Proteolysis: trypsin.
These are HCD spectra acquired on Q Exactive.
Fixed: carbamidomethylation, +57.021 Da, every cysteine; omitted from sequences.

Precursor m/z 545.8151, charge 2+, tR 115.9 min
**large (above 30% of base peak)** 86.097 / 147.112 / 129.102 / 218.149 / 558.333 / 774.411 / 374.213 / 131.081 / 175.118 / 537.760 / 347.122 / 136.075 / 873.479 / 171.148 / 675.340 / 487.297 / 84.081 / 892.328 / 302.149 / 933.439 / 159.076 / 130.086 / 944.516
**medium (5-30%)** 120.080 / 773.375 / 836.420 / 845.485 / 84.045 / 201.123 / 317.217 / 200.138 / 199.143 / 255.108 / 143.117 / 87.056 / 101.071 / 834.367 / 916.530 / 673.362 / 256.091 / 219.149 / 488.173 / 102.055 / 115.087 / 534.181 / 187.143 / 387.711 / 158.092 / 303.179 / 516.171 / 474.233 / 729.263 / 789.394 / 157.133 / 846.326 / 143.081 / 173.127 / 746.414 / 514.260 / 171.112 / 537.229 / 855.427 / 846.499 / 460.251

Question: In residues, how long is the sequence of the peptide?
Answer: It contains 9 residues.

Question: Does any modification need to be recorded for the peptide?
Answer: The answer is no.

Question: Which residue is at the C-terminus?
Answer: Residue: lysine (K).

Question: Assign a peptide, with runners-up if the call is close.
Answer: REIFEVVAK
Conf.: almost certain, 99%
Competing matches: n/a

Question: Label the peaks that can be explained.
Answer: [(84.045, "immonium E-H2O"), (84.081, "immonium K-NH3"), (86.097, "immonium L/I"), (102.055, "immonium E"), (120.080, "immonium F"), (129.102, "y1-H2O"), (130.086, "y1-NH3"), (147.112, "y1"), (200.138, "y2-H2O"), (201.123, "y2-NH3"), (218.149, "y2"), (317.217, "y3"), (387.711, "b6 2+"), (675.340, "b5"), (746.414, "a6"), (774.411, "b6"), (845.485, "a7"), (873.479, "b7"), (944.516, "b8")]

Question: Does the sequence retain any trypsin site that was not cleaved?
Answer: The enzyme failed to cut after R1, giving a count of 1.

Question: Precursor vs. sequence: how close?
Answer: Theory gives m/z 545.8164; the error is then -2.4 ppm.

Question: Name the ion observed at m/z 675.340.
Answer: m/z 675.340 is identified as b5, representing the first 5 residues (REIFE), charge 1+.

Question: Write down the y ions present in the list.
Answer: y1, y2 and y3.